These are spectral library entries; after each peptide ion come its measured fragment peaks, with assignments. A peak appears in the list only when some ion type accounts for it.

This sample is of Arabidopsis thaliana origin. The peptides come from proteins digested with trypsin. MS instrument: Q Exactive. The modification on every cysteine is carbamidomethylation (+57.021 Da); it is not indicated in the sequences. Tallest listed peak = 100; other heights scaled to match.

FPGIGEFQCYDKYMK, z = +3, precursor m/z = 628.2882
- (819.861 100) (y13++)
- (579.267 97) (y14+++)
- (734.819 63) (y11++)
- (1007.435 48) (y7)
- (847.401 34) (y6)
- (868.391 31) (y14++)
- (601.300 24) (b6)
- (782.362 23) (y12-H2O++)
- (454.233 18) (internal-PGIGE)
- (641.773 16) (y9++)
- (441.222 15) (y3)
- (1135.505 15) (y8)
- (583.289 12) (b6-H2O)
- (569.311 12) (y4)
- (684.347 11) (y5)
- (407.195 11) (internal-YDK)
Estimated probability: 99%

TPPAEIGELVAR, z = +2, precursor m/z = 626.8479
- (1054.586 100) (y10)
- (576.324 62) (y11++)
- (644.374 13) (y6)
- (757.460 13) (y7)
- (527.803 12) (y10++)
- (957.532 10) (y9)
- (886.495 6) (y8)
Estimated probability: 99%